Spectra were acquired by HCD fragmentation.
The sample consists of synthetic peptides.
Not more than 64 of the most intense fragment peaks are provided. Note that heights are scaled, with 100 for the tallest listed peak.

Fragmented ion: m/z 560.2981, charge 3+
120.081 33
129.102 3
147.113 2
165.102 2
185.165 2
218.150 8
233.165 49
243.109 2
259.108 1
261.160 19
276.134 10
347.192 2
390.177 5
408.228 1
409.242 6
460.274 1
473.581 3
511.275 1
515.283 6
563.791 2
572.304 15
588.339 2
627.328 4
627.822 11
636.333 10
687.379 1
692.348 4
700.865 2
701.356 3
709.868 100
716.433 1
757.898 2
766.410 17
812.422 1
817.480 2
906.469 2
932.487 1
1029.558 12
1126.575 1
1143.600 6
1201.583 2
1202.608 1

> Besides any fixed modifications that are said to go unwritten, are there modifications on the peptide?
None.

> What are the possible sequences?
1. FLFQNPDTKQIEAK (0.99)

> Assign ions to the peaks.
y1+ = 147.113, y2+ = 218.150, y3+ = 347.192, y4+ = 460.274, y5+ = 588.339, y6+ = 716.433, y7+ = 817.480, y7++ = 409.242, y9+ = 1029.558, y9++ = 515.283, y10+ = 1143.600, y10++ = 572.304, y11++ = 636.333, y12++ = 709.868, y12+++ = 473.581, y13++ = 766.410, y13+++ = 511.275, b2+ = 261.160, b3+ = 408.228, y1-H2O+ = 129.102, y10-NH3+ = 1126.575, y10-NH3++ = 563.791, y11-H2O++ = 627.328, y11-NH3++ = 627.822, y12-H2O++ = 700.865, y12-NH3++ = 701.356, a2+ = 233.165, int(QN) = 243.109, int(FQ) = 276.134, int(FQN) = 390.177, imm F = 120.081